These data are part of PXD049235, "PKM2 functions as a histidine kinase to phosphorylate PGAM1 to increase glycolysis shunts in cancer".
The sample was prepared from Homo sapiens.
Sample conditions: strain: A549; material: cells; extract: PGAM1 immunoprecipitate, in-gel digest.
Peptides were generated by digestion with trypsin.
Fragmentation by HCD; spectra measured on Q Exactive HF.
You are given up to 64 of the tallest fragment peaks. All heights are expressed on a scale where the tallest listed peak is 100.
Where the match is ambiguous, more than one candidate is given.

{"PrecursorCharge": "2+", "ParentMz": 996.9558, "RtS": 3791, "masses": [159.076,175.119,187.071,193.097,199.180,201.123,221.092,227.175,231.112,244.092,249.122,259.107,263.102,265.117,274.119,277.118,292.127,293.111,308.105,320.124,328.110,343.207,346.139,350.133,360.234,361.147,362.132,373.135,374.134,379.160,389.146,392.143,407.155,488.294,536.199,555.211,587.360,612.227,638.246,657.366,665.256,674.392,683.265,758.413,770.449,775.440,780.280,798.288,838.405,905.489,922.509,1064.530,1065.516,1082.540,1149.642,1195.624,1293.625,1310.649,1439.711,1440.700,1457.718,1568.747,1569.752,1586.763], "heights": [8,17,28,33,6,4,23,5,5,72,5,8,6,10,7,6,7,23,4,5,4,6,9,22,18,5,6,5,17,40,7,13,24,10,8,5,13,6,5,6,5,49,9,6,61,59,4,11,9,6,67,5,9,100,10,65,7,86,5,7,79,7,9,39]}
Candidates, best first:
- DAGYEFDIC[Carbamidomethyl]FTSVQK[Carbamidomethyl]R 90%
PTMs: carbamidomethylation on C9 and carbamidomethylation on K15
Formula: C87H129N23O29S
Calculated monoisotopic mass: 1991.9047 Da
Error: -3.9 ppm
Protein: Phosphoglycerate mutase 1 (PGAM1, P18669)
Organism: Homo sapiens
Residues whose order the peaks leave open: D1-A2
Annotated peaks: {"a2": 159.08, "y1": 175.12, "b2": 187.07, "internal-GY-CO": 193.10, "internal-GY": 221.09, "internal-FT-H2O": 231.11, "b3": 244.09, "internal-FT": 249.12, "internal-EF-H2O": 259.11, "internal-FD": 263.10, "internal-YE-CO": 265.12, "internal-IC[Carbamidomethyl]": 274.12, "internal-EF": 277.12, "internal-AGY": 292.13, "internal-YE": 293.11, "internal-C[Carbamidomethyl]F": 308.11, "y2-NH3": 343.21, "internal-GYE": 350.13, "y2": 360.23, "internal-EFD-H2O": 374.13, "a4": 379.16, "b4-H2O": 389.15, "internal-EFD": 392.14, "b4": 407.16, "y3": 488.29, "b5": 536.20, "internal-YEFD": 555.21, "y4": 587.36, "y5-NH3": 657.37, "b6-H2O": 665.26, "y5": 674.39, "b6": 683.27, "y6-NH3": 758.41, "y6": 775.44, "b7-H2O": 780.28, "b7": 798.29, "y7-NH3": 905.49, "y7": 922.51, "y8-H2O": 1064.53, "y8-NH3": 1065.52, "y8": 1082.54, "y9": 1195.62, "y10-NH3": 1293.63, "y10": 1310.65, "y11-H2O": 1439.71, "y11-NH3": 1440.70, "y11": 1457.72, "y12-H2O": 1568.75, "y12-H2O M+1": 1569.75, "y12": 1586.76}